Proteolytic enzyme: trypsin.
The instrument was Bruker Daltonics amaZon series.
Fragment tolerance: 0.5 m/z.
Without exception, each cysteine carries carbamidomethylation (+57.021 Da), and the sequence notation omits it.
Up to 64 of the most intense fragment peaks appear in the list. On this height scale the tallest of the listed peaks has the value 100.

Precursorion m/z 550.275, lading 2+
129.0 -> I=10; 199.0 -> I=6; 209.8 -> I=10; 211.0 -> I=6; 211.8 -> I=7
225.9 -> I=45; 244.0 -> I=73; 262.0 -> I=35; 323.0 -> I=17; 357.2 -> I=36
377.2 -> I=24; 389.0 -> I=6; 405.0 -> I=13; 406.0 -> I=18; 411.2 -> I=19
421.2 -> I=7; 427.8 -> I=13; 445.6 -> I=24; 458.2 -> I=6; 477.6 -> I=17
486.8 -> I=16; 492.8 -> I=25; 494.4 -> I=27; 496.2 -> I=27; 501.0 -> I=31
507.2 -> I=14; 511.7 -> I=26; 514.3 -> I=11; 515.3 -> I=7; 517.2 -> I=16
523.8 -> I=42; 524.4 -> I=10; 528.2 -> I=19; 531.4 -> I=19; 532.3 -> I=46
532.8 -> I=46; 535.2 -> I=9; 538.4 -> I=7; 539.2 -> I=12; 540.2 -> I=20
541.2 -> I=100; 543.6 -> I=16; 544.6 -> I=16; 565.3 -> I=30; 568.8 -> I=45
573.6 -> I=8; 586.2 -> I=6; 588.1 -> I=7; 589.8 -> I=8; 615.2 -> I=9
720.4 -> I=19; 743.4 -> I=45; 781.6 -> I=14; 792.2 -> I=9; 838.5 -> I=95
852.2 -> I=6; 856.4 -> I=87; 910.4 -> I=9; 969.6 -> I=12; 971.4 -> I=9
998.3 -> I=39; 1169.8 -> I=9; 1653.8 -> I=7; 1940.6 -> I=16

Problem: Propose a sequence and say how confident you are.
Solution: TCGSEAHLPK
Confidence: very strong
Alternatives: none close

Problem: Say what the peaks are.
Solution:
357.2,y3+
494.4,y4+
565.3,y5+
781.6,y7+
838.5,y8+
998.3,y9+
262.0,b2+
406.0,b4+
535.2,b5+
743.4,b7+
856.4,b8+
129.0,y1-H2O+
389.0,b4-NH3+
517.2,b5-H2O+
588.1,b6-H2O+
507.2,a5+
244.0,y2+ or b2-H2O+
541.2,prec-H2O++